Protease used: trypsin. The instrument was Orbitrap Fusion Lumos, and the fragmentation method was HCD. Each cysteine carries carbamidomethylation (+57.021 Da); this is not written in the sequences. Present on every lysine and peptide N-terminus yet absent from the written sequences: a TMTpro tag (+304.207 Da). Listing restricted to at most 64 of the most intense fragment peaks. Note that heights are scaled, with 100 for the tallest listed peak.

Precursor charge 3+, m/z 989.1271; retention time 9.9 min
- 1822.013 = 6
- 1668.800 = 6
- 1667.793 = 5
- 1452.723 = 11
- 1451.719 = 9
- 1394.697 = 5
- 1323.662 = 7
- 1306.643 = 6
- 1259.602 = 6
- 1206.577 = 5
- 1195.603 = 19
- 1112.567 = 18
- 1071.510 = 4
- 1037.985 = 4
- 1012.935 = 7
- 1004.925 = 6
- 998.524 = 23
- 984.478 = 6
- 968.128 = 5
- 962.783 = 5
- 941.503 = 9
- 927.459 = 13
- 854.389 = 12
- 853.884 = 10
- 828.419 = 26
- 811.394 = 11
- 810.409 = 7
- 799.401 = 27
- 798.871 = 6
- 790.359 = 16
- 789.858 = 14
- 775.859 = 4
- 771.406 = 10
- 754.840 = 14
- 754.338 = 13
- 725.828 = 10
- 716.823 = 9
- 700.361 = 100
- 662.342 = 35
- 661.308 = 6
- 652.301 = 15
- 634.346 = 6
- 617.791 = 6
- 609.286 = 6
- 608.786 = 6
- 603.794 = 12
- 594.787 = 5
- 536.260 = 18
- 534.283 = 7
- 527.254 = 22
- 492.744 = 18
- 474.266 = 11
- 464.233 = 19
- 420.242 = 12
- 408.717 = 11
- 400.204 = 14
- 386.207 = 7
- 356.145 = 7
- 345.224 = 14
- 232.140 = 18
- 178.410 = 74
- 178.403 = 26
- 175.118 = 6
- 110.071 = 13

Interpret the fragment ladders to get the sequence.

The precursor m/z of 989.1271 at charge 3+ translates to a neutral mass of 2964.359 Da.

y ions, from the C-terminus, starting at water plus a proton (19.018):
y1 175.118: +156.100 = R
y2 232.140: +57.022 = G
y3 345.224: +113.084 = L/I
y4 474.266: +129.042 = E
y6 700.361: +226.095 = a gap, perhaps E + P
y7 828.419: +128.058 = Q
y8 941.503: +113.084 = L/I
y9 998.524: +57.021 = G
y10 1112.567: +114.043 = N
y11 1259.602: +147.035 = M(+15.99)
MH+ minus the last y ion: 1705.76 = a gap of unknown composition

b-ion series, N-terminus onward, starting at 1.007 (a proton):
b1 420.242: +419.235 = D with the terminal +304.21
b2 534.283: +114.041 = N
b3 662.342: +128.059 = Q
b4 799.401: +137.059 = H
b5 927.459: +128.058 = Q
b6 984.478: +57.019 = G
b7 1071.510: +87.032 = S

Between the cleavages of b 1071.510 and y 1259.602, by the precursor mass: 635.26 = a gap of unknown composition

So far the sequence reads DNQHQGS{635.26}M(ox)NGLQ{226.095}ELGR, with masses in place of the unread parts. I and L are not distinguished.

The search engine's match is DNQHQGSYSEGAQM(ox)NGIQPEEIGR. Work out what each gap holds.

- YSEGAQ: calculated 635.255, observed 635.26
- PE: calculated 226.095, observed 226.095
Whole peptide: calculated 2964.359 Da, measured 2964.359.

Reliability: 99%
Fragment annotation: 175.118 = y1; 232.140 = y2; 345.224 = y3; 474.266 = y4; 700.361 = y6; 828.419 = y7; 941.503 = y8; 998.524 = y9; 1112.567 = y10; 1259.602 = y11; 420.242 = b1; 534.283 = b2; 662.342 = b3; 799.401 = b4; 400.204 = b4²⁺; 927.459 = b5; 464.233 = b5²⁺; 984.478 = b6; 492.744 = b6²⁺; 1071.510 = b7; 536.260 = b7²⁺; 617.791 = b8²⁺; 661.308 = b9²⁺; 725.828 = b10²⁺; 754.338 = b11²⁺; 789.858 = b12²⁺; 853.884 = b13²⁺; 1012.935 = b16²⁺; 810.409 = y7-H2O; 811.394 = y7-NH3; 1195.603 = y11-CH4SO; 1323.662 = y12-CH4SO; 1394.697 = y13-CH4SO; 1451.719 = y14-CH4SO; 1667.793 = y16-CH4SO; 527.254 = b7-H2O²⁺; 608.786 = b8-H2O²⁺; 652.301 = b9-H2O²⁺; 716.823 = b10-H2O²⁺; 634.346 = a3; 771.406 = a4; 356.145 = internal PEE; 110.071 = immonium H; 609.286 = b8-H2O²⁺ isotope; 754.840 = b11²⁺ isotope; 790.359 = b12²⁺ isotope; 854.389 = b13²⁺ isotope; 1452.723 = y14-CH4SO isotope; 1668.800 = y16-CH4SO isotope